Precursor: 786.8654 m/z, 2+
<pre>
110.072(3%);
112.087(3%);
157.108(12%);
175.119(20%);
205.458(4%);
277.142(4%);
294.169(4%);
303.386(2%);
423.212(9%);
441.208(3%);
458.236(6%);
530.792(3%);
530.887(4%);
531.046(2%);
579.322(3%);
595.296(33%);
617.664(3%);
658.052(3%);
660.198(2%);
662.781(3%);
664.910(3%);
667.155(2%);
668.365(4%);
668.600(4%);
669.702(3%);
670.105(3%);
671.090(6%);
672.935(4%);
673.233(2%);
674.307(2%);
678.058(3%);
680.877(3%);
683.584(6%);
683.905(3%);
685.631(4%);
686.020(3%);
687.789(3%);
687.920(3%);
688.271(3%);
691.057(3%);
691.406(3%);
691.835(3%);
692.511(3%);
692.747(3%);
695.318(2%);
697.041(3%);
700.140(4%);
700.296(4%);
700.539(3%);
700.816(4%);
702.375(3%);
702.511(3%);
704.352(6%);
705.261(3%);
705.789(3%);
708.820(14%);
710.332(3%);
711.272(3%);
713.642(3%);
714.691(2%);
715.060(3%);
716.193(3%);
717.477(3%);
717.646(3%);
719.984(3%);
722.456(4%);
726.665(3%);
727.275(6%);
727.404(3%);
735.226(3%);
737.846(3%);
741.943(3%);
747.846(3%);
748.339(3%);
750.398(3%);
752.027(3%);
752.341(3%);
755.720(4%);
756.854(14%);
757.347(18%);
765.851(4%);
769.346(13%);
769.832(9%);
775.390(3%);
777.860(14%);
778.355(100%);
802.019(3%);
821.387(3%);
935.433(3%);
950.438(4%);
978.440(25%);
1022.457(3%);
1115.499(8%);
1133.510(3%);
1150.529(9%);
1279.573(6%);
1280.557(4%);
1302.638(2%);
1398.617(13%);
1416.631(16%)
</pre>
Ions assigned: 110.072 -> immonium H | 112.087 -> immonium R-NH3 | 157.108 -> y1-H2O+ | 175.119 -> y1+ | 277.142 -> b2-NH3+ | 294.169 -> b2+ | 423.212 -> b3+ | 441.208 -> y4-NH3+ | 458.236 -> y4+ | 595.296 -> y5+ | 695.318 -> b6+ | 700.296 -> y13-NH3++ | 708.820 -> y13++ | 752.341 -> b7+ | 777.860 -> parent-H2O++ | 778.355 -> parent-NH3++ | 821.387 -> y7+ | 935.433 -> y9+ | 978.440 -> b9+ | 1022.457 -> y10+ | 1115.499 -> b10+ | 1133.510 -> y11-NH3+ | 1150.529 -> y11+ | 1279.573 -> y12+ | 1398.617 -> b13+ | 1416.631 -> y13+
Best candidate: RHEQSGGPEHGPER (99%)
Elemental formula: C63H97N25O23
Theoretical neutral mass: 1571.7189 Da
Precursor mass error: -1.7 ppm
Bonds covered: 10 of 13
From protein: pre-mRNA 3' end processing protein WDR33 (WDR33, Q9C0J8)
Protein positions: 974-987
Taxon: Homo sapiens
Stretches of unproven order: P8-E9, G11-E13

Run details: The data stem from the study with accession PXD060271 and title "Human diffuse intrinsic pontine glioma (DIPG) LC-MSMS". The sample material stems from Homo sapiens. The digestion used trypsin. Fragmentation by HCD; spectra measured on Q Exactive HF.